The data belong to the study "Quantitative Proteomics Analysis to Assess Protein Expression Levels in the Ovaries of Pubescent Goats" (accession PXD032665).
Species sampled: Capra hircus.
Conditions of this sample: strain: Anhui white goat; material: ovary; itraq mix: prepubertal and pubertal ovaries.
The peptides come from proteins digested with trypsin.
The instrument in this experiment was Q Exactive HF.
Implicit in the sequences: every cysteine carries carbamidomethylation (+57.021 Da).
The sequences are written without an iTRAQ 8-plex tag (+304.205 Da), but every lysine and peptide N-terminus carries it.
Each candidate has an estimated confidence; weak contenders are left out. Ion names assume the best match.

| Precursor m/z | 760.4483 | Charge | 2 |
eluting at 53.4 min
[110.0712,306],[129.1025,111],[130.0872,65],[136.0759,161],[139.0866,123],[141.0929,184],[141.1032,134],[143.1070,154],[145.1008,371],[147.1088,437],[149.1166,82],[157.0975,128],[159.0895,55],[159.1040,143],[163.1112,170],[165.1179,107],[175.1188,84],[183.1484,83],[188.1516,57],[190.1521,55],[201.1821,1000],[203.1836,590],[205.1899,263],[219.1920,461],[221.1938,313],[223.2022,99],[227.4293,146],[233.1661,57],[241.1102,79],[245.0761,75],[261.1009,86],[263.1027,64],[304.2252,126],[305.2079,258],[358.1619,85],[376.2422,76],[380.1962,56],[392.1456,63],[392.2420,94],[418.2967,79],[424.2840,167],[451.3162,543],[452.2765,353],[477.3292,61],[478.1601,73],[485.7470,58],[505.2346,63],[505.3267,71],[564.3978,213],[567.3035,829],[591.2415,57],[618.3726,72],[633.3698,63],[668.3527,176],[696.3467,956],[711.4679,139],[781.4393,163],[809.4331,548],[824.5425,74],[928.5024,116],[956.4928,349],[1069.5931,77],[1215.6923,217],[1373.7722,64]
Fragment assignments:
y1: 451.3162
y2: 564.3978
y3: 711.4679
y4: 824.5425
b1: 452.2765
b2: 567.3035
b3: 696.3467
b4: 809.4331
b5: 956.4928
b6: 1069.5931
a1: 424.2840
a3: 668.3527
a4: 781.4393
a5: 928.5024
intact tag: 305.2079
Peptide: FDEIFLK, confident
Mods: only the fixed ones
Chemical formula: C59[13C]14H114N14[15N]2O18
Calculated monoisotopic mass: 1518.8907 Da
Error: -5.7 ppm
Matched intensity: 39%
Bond coverage: 6 of 6
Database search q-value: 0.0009